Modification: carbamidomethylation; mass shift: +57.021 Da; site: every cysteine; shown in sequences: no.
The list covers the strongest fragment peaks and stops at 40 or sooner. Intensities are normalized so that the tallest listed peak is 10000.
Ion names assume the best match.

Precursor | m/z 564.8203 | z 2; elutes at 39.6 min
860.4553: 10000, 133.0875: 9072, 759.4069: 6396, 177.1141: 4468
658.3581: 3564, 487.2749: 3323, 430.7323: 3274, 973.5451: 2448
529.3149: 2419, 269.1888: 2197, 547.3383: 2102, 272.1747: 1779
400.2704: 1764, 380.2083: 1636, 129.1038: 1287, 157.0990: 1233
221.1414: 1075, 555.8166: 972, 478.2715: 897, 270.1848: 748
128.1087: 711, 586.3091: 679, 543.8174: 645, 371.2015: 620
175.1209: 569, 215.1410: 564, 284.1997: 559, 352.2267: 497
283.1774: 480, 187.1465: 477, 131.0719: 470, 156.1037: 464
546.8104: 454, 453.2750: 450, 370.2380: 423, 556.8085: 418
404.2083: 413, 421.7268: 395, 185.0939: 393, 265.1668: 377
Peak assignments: y1+ (175.12) | y2+ (272.17) | y3+ (400.27) | y4+ (529.31) | y5+ (658.36) | y6+ (759.41) | y6++ (380.21) | y7+ (860.46) | y7++ (430.73) | y8+ (973.55) | y8++ (487.27) | b1+ (156.10) | b2+ (269.19) | b3+ (370.24) | y6-H2O++ (371.20) | y7-H2O++ (421.73) | y8-H2O++ (478.27) | b3-H2O+ (352.23) | b4-H2O+ (453.28) | a1+ (128.11) | precursor-H2O++ (555.82) | int(LT-CO) (187.15) | int(LT) (215.14)
Match: (+42.01)-LLTTEEKPR, probability 99%
Modified residues: acetylation on the N-terminus; Theoretical neutral mass: 1127.6186 Da; Error: +6.6 ppm; Bond coverage: 8 of 8; Protein: Proline-rich acidic protein 1 (PRAP1, Q96NZ9); Taxon: Homo sapiens; Precursor neutral mass: 1127.626 Da

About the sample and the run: The sample is from Homo sapiens. Digest: trypsin. Fragmentation was done with HCD.